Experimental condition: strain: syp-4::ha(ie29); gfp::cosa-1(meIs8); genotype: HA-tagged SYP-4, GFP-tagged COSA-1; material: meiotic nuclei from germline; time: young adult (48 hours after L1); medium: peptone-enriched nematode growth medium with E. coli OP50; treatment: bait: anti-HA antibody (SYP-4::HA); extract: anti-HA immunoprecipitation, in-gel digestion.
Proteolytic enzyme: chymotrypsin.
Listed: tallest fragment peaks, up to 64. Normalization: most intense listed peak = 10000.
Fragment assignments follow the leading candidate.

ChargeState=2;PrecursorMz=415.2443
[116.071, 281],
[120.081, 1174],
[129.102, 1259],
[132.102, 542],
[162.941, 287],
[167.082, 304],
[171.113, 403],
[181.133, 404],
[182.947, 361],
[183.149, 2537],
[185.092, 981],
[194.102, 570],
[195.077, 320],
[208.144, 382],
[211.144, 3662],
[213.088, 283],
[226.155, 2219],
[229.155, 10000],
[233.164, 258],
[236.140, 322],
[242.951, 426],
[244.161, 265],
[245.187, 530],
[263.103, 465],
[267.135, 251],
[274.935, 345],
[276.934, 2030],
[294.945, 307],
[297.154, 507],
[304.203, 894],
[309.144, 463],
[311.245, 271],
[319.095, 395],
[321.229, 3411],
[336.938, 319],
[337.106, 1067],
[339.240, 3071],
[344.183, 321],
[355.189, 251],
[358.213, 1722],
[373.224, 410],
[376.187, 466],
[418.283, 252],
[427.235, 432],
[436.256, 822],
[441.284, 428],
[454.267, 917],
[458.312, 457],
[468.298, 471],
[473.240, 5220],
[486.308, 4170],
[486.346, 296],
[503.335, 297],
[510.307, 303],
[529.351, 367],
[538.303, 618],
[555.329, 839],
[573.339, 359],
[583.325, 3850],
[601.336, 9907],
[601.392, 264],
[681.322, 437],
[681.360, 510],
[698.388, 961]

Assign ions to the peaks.
y1+ +L (132.102), y2+ +P (229.155), y3+ +D (344.183), b2+ +KP (226.155), b3+ +L (339.240), b4+ +F (486.308), b5+ +D (601.336), b6+ +P (698.388), y2-H2O+ (211.144), y4-H2O+ (473.240), b2-H2O+ (208.144), b3-H2O+ (321.229), b4-H2O+ (468.298), b5-H2O+ (583.325), b6-NH3+ (681.360), a3+ (311.245), a4+ (458.312), a5+ (573.339), internal DP-CO (185.092), internal DP (213.088), internal FD (263.103), internal PLF (358.213), internal LFD (376.187), immonium F (120.081)

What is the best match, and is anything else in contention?
KPLFDPL (confidence 98%)